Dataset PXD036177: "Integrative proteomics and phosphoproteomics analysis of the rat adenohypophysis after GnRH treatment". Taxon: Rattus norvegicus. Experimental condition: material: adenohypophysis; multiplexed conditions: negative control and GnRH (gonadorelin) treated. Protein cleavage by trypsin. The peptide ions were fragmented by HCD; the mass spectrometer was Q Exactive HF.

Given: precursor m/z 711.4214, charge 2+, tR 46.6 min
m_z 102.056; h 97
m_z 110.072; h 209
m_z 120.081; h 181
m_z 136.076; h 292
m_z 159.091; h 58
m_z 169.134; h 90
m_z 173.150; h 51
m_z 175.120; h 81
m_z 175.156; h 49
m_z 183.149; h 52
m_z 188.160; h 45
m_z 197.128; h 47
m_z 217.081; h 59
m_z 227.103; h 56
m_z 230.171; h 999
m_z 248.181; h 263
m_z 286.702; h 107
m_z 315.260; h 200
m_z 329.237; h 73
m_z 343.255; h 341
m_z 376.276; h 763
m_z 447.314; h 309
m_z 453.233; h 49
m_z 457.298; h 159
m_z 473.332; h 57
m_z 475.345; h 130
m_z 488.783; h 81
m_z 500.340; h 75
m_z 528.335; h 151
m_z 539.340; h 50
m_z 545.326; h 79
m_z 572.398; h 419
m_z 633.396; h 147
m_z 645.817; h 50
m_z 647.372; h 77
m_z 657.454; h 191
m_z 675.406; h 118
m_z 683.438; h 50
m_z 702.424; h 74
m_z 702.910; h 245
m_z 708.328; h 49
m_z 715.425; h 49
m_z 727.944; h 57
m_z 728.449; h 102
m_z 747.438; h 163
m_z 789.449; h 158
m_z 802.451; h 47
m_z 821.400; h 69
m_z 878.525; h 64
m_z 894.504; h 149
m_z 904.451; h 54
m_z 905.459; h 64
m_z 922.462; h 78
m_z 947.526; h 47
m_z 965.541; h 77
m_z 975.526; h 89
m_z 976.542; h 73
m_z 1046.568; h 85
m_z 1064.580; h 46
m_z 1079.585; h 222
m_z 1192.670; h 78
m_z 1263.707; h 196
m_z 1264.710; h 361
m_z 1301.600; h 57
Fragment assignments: 376.276 y1 +K(+229.16); 447.314 y2 +A; 633.396 y3 +W; 747.438 y4 +N; 894.504 y5 +F; 965.541 y6 +A; 1079.585 y7 +N; 343.255 b1 +(+229.16)-I; 457.298 b2 +N; 528.335 b3 +A; 675.406 b4 +F; 789.449 b5 +N; 975.526 b6 +W; 1046.568 b7 +A; 315.260 a1; 500.340 a3; 947.526 a6; 702.910 parent-NH3^2; 120.081 imm F; 159.091 imm W; 230.171 intact tag
Possible identities: {"(+229.16)-INAFNWAK(+229.16)": "99%"}
Modified residues: a TMT 6/10/11-plex tag on the N-terminus and a TMT 6/10/11-plex tag on K8 | Theoretical neutral mass: 1420.8233 Da | Precursor mass error: +3.5 ppm | Matched intensity: 52% | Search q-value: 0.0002 | From protein: FERM, ARHGEF and pleckstrin domain-containing protein 1 (Farp1, F1LYQ8) | Residues: 258-265 | Taxon: Rattus norvegicus | Neutral mass: 1420.828 Da | Stretches of unproven order: none